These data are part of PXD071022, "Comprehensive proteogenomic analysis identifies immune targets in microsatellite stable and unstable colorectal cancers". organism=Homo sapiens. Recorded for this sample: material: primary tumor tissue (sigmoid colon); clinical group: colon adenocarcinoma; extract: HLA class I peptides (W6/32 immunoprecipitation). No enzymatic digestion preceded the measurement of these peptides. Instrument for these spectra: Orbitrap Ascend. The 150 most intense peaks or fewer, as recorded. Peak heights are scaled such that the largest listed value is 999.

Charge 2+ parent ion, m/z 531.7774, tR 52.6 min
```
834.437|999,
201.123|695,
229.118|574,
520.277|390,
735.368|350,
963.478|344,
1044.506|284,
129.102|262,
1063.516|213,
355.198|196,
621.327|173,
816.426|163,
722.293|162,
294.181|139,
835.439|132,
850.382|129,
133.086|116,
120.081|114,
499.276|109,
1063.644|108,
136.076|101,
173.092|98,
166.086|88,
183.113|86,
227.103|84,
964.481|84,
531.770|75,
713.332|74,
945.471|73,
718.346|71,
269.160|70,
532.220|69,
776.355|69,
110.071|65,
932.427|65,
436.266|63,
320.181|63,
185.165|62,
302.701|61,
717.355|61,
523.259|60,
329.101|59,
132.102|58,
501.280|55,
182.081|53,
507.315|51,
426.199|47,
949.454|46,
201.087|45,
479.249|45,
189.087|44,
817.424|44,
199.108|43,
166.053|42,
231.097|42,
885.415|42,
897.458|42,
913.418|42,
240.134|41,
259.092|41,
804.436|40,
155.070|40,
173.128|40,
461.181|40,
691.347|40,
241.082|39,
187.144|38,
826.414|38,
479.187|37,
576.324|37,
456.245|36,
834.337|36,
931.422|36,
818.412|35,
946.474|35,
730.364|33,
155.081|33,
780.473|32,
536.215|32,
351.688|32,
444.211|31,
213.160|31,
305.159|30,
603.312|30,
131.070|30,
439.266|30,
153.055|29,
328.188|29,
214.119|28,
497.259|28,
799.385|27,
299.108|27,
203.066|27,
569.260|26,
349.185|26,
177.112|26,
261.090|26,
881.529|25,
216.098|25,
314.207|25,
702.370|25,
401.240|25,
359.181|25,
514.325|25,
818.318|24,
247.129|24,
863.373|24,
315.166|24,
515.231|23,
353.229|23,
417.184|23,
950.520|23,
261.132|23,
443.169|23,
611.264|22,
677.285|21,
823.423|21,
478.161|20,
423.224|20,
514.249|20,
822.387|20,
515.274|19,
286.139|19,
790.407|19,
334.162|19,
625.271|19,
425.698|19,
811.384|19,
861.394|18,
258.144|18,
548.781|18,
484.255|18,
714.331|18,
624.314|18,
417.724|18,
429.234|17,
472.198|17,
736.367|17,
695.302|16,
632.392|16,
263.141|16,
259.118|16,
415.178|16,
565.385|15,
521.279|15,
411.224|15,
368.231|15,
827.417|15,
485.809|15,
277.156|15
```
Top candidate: VEVNTPEKF, firm, 99%
Mods: none; Molecular formula: C48H75N11O16; Monoisotopic mass: 1061.5393 Da; Precursor mass error: +0.9 ppm; Explained intensity: 51%; Bond coverage: 8 of 8; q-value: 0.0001; Organism: Homo sapiens; Neutral mass: 1061.540 Da; Residues whose order the peaks leave open: none
Annotation:
* 120.081 = imm. F
* 166.086 = y1
* 199.108 = TP internal
* 201.123 = a2
* 214.119 = VN internal
* 216.098 = NT internal
* 227.103 = PE internal
* 229.118 = b2
* 240.134 = EK-H2O internal
* 258.144 = EK internal
* 277.156 = y2-NH3
* 294.181 = y2
* 315.166 = VNT internal
* 328.188 = b3
* 355.198 = PEK internal
* 359.181 = y6-H2O++
* 417.724 = y7++
* 423.224 = y3
* 444.211 = EVNT internal
* 456.245 = TPEK internal
* 520.277 = y4
* 521.279 = y4 13C
* 523.259 = p-NH3++
* 603.312 = y5-H2O
* 621.327 = y5
* 717.355 = y6-H2O
* 718.346 = y6-NH3
* 735.368 = y6
* 736.367 = y6 13C
* 816.426 = y7-H2O
* 817.424 = y7-H2O 13C
* 834.437 = y7
* 835.439 = y7 13C
* 945.471 = y8-H2O
* 946.474 = y8-H2O 13C
* 963.478 = y8
* 964.481 = y8 13C
Likely also present: EEIDHAVHL, charge 2, m/z 531.76; its peaks: y1 132.102, b2 259.092, y2 269.160, y3 368.231, y4 439.266, y5 576.324, b6 695.302, y7 804.436, b8 931.422